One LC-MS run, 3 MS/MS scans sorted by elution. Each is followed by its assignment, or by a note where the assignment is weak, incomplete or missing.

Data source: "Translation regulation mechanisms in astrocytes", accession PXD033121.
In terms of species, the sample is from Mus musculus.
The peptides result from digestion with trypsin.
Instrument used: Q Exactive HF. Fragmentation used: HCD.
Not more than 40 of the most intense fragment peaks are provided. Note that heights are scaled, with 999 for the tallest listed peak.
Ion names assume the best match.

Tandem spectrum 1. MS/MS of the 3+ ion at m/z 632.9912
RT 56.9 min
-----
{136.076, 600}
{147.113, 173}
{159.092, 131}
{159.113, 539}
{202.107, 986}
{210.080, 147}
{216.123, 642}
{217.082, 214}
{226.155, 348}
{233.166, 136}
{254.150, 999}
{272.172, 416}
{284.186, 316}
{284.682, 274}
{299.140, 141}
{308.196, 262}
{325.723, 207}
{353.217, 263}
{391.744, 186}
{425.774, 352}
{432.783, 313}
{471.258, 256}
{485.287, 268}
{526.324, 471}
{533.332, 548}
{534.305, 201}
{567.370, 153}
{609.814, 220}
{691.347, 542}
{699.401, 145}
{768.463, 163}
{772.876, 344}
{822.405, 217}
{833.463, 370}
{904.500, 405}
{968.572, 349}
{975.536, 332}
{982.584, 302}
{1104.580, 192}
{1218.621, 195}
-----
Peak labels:
m/z 272.17: y2 +PR
m/z 534.31: y4 +YV
m/z 833.46: y7 +GNK
m/z 904.50: y8 +A
m/z 975.54: y9 +A
m/z 1104.58: y10 +E
m/z 1218.62: y11 +N
m/z 609.81: y11^2
m/z 691.35: y12^2 +Y
m/z 772.88: y13^2 +Y
m/z 822.41: y14^2 +V
m/z 254.15: b2 +[Delta:H(2)C(2)]-IN
m/z 353.22: b3 +V
m/z 226.16: a2
m/z 136.08: immonium Y
Leading candidate: [Delta:H(2)C(2)]-INVYYNEAAGNKYVPR (likely, 75%) / none of these (unlikely, 25%)

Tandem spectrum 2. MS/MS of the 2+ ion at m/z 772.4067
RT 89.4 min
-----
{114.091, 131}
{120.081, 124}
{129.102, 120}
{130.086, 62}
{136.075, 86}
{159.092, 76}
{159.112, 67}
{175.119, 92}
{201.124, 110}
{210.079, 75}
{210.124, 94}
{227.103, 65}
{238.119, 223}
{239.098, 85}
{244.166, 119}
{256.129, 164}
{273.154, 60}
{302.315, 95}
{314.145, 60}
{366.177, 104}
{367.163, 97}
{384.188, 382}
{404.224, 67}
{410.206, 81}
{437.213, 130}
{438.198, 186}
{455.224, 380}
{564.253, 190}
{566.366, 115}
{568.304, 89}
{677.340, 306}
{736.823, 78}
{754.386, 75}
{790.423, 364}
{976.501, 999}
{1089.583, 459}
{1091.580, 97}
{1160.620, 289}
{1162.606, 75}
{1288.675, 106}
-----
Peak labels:
m/z 175.12: y1 +R
m/z 404.22: y4 +TGA
m/z 564.25: y5 +C[Carbamidomethyl]
m/z 677.34: y6 +L
m/z 790.42: y7 +L
m/z 976.50: y8 +W
m/z 1089.58: y9 +I
m/z 1160.62: y10 +A
m/z 1288.68: y11 +Q
m/z 256.13: b2 +[Acetyl]-VN
m/z 384.19: b3 +Q
m/z 455.22: b4 +A
m/z 568.30: b5 +I
m/z 754.39: b6 +W
m/z 238.12: b2-18
m/z 239.10: b2-17
m/z 366.18: b3-18
m/z 367.16: b3-17
m/z 437.21: b4-18
m/z 438.20: b4-17
m/z 114.09: a1
m/z 314.15: internal NQA
m/z 159.09: immonium W
Leading candidate: [Acetyl]-VNQAIWLLC[Carbamidomethyl]TGAR (likely, 65%) / none of these (unlikely, 35%)

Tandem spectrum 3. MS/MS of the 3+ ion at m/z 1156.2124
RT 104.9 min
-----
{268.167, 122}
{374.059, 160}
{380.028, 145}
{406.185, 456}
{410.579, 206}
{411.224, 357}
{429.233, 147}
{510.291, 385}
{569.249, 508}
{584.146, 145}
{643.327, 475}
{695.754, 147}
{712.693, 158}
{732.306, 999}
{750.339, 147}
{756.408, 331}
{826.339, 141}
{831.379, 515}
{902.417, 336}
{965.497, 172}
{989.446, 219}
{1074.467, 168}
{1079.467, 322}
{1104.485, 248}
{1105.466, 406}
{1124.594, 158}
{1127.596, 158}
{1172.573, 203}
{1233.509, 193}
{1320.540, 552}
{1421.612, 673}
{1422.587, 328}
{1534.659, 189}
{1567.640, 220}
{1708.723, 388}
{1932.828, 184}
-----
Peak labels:
m/z 406.19: y3 +C[Carbamidomethyl]AR
m/z 569.25: y4 +Y
m/z 732.31: y5 +Y
m/z 831.38: y6 +V
m/z 902.42: y7 +A
m/z 989.45: y8 +S
m/z 1104.49: y9 +D
m/z 1233.51: y10 +E
m/z 1320.54: y11 +S
m/z 1421.61: y12 +T
m/z 1534.66: y13 +L
m/z 268.17: b3-18
m/z 1172.57: b22-18^2
m/z 429.23: internal LTVD
Leading candidate: ATLTVDKSSSTAHM[Oxidation]ELRSLTSEDSAVYYC[Carbamidomethyl]AR as its M+1 isotope (probable, 85%) / ATLTVDKSSSTAH[Oxidation]MELRSLTSEDSAVYYC[Carbamidomethyl]AR as its M+1 isotope (unlikely, 5%)
Calculated monoisotopic mass: 3464.6188 Da | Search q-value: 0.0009 | Order not shown by the fragments: A1-S18, C29-R31